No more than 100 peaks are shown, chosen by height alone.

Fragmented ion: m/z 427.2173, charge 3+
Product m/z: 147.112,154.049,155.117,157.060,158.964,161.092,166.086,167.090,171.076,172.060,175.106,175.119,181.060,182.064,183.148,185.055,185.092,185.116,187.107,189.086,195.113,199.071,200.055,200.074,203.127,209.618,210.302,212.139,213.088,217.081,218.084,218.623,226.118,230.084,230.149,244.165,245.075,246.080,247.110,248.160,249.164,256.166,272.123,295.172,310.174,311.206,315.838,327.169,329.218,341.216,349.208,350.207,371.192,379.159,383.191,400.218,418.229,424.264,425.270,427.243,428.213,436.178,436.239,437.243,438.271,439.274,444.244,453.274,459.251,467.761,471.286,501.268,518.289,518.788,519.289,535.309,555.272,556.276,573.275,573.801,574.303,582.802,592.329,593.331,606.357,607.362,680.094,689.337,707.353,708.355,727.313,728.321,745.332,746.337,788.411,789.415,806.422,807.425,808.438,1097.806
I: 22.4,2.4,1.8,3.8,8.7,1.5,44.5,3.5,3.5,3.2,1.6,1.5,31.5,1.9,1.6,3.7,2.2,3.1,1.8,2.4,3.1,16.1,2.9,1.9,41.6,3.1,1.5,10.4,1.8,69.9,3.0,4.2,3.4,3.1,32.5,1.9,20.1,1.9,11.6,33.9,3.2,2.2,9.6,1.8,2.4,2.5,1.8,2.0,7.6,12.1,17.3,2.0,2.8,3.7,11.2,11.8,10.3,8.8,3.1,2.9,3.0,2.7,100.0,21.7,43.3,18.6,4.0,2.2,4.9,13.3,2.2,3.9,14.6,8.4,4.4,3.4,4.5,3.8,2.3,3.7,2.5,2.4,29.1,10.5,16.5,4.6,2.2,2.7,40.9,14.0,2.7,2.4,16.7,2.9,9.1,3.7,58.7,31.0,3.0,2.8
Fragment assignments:
  147.11 y1
  161.09 internal ST-CO
  171.08 internal ST-H2O
  175.11 y3^2
  187.11 internal VS
  189.09 internal ST
  209.62 y4-H2O^2
  217.08 a2
  218.08 a2 M+1
  218.62 y4^2
  230.15 y2-H2O
  245.08 b2
  246.08 b2 M+1
  248.16 y2
  249.16 y2 M+1
  272.12 internal VDG
  311.21 internal TKV-H2O
  329.22 internal TKV
  349.21 y3
  371.19 internal VDGV
  400.22 internal KVDG
  418.23 y4-H2O
  436.24 y4
  437.24 y4 M+1
  444.24 internal TKVD
  459.25 y9-NH3^2
  467.76 y9^2
  518.29 y10^2
  518.79 y10^2 M+1
  519.29 y10^2 M+2
  535.31 y5
  555.27 b5-H2O
  573.80 y11-H2O^2
  574.30 y11-H2O^2 M+1
  582.80 y11^2
  592.33 y6
  593.33 y6 M+1
  689.34 y7-H2O
  707.35 y7
  708.36 y7 M+1
  727.31 b7-H2O
  728.32 b7-H2O M+1
  745.33 b7
  746.34 b7 M+1
  788.41 y8-H2O
  789.42 y8-H2O M+1
  806.42 y8
  807.43 y8 M+1
Leading candidate: DETKVDGVSTTK
Reliability: firm
Other candidates: none
Modifications: none
Elemental formula: C52H90N14O23
Monoisotopic mass: 1278.6303 Da
Precursor mass error: -0.2 ppm
Backbone bonds with an ion: 11 of 11
From protein: Eukaryotic translation initiation factor 4B (Eif4b, Q5RKG9)
Residues: 526-537

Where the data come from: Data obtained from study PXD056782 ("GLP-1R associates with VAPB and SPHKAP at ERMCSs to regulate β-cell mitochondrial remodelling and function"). Species: Rattus norvegicus. Recorded for this sample: material: beta cell line (insulinoma cells); extract: anti-FLAG co-immunoprecipitate, on-bead tryptic digest. Digestion was done with trypsin. The peptide ions were fragmented by HCD; the mass spectrometer was Q Exactive.